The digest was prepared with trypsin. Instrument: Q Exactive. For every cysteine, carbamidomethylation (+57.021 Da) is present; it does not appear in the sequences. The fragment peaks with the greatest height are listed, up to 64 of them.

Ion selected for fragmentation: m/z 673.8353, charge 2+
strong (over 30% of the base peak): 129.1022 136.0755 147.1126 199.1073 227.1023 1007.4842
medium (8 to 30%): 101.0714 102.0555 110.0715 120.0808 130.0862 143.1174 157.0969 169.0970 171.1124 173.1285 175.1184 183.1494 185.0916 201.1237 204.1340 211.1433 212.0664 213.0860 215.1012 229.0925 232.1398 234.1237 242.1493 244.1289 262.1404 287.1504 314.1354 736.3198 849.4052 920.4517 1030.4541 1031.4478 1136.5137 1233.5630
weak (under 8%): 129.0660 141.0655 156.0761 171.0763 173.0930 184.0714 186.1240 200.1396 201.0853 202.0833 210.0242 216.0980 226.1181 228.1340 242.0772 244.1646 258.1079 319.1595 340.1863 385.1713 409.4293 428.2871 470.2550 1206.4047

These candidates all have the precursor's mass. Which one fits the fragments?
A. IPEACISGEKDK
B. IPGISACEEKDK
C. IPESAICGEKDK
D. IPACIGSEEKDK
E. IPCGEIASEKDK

C, sequence IPESAICGEKDK. b and y ions that find a matching peak: 7 for A, 5 for B, 10 for C, 5 for D and 5 for E.

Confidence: confident
Assigned peaks: 129.1022 -> y1-H2O, 147.1126 -> y1, 1007.4842 -> y9, 736.3198 -> y6, 130.0862 -> y1-NH3, 1136.5137 -> y10, 211.1433 -> b2, 1233.5630 -> y11, 244.1289 -> y2-H2O, 849.4052 -> y7, 183.1494 -> a2, 102.0555 -> imm. E, 314.1354 -> int(PES), 262.1404 -> y2, 920.4517 -> y8, 340.1863 -> b3, 385.1713 -> int(PESA)